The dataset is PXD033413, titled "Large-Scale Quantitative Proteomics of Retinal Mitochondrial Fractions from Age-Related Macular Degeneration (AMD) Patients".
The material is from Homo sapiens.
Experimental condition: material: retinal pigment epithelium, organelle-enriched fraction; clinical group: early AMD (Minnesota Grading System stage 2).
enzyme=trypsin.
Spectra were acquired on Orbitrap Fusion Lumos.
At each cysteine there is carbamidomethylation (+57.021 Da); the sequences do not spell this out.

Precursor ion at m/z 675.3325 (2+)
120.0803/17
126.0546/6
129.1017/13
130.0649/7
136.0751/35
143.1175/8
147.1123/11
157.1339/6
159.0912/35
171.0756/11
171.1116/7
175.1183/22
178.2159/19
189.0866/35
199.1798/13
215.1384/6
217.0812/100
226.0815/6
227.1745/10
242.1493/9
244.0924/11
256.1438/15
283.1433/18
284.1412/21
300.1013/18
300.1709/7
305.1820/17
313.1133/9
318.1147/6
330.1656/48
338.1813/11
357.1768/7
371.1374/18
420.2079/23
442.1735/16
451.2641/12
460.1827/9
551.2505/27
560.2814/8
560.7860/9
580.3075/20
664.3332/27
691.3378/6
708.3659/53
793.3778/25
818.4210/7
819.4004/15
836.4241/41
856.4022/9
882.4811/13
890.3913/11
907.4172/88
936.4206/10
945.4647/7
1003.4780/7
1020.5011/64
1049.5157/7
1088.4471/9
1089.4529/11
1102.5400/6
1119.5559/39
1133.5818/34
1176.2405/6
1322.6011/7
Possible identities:
#1 SELLNELMDSAK (very high)
Modified residues: none | Calculated monoisotopic mass: 1348.6544 Da | Backbone bonds with an ion: 9 of 11 | Taxon: Homo sapiens | Residues the ladder does not order: S1-E2, S10-A11
Annotation: 217.0812 b2+ | 907.4172 y8+ | 1020.5011 y9+ | 330.1656 b3+ | 189.0866 a2+ | 1133.5818 y10+ | 551.2505 y5+ | 664.3332 y6+ | 793.3778 y7+ | 420.2079 y4+ | 305.1820 y3+ | 129.1017 y1-H2O+ | 199.1798 int LL-CO | 244.0924 int NE | 147.1123 y1+ | 890.3913 y8-NH3+ | 227.1745 int LL | 357.1768 int LNE | 1003.4780 y9-NH3+ | 226.0815 int NE-H2O
Probably mixed in: EGMAALQSDPWQQELYR [z=3] - 175.1183 y1+ | 338.1813 y2+ | 451.2641 y3+ | 460.1827 b5+ | 580.3075 y4+ | 708.3659 y5+ | 836.4241 y6+ | 1119.5559 y8+